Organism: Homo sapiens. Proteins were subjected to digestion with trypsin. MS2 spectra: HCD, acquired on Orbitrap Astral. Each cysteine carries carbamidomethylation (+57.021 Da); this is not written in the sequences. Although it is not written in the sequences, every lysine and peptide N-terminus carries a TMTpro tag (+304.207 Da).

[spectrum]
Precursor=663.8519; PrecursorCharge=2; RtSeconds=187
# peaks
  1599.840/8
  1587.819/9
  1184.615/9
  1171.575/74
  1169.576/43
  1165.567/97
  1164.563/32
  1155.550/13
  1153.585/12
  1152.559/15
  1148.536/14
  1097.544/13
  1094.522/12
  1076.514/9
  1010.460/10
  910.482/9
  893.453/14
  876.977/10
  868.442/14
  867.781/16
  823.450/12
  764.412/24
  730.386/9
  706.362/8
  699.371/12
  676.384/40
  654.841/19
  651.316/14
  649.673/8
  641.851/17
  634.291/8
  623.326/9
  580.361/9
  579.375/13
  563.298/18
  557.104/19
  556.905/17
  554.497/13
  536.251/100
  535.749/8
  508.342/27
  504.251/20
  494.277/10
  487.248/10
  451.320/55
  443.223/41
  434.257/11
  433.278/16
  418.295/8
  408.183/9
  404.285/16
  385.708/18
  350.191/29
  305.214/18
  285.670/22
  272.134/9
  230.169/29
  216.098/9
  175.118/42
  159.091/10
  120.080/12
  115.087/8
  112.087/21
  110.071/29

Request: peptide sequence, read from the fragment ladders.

Precursor: m/z 663.8519; charge: 2+; neutral mass: 1325.689 Da.

Stepping through the y ions from the C-terminus, beginning from water plus a proton (19.018):
y1 175.118: +156.100 = R
y? 504.251: +329.133 = a gap of unknown composition
y? 651.316: +147.065 = F
y? 764.412: +113.096 = L/I
y? 893.453: +129.041 = E
Intact peptide (MH+) less the final y ion: 433.24 = E with the terminal +304.21

From a start of one proton (1.007), the b ions read from the N-terminal end:
b1 434.257: +433.250 = E with the terminal +304.21
b2 563.298: +129.041 = E
b3 676.384: +113.086 = L/I
b4 823.450: +147.066 = F
b5 910.482: +87.032 = S
Remaining mass between the last b ion and MH+ - H2O: 398.20 = a gap of unknown composition

Given the precursor mass, the b ion at 910.482 and the y ion at 175.118 break bonds that are 242.10 apart: a gap (could be N + Q, in either order)

That gives EELFS[gap 242.10]R; these steps do not settle the rest. Leu and Ile weigh the same, so both are written L.

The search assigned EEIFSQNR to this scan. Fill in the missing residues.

QN weighs 242.102, for the gap of 242.10.
Its calculated mass is 1325.690 Da, and the precursor gives 1325.689.

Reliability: 0.99
Peak assignments: 175.118 (y(1)) | 676.384 (b(3)) | 764.412 (y(6)) | 112.087 (imm. R-NH3) | 504.251 (y(4)) | 654.841 (precursor-H2O++) | 305.214 (whole tag) | 563.298 (b(2)) | 893.453 (y(7)) | 651.316 (y(5)) | 120.080 (imm. F) | 823.450 (b(4)) | 434.257 (b(1)) | 910.482 (b(5)) | 272.134 (y(2)-NH3) | 634.291 (y(5)-NH3)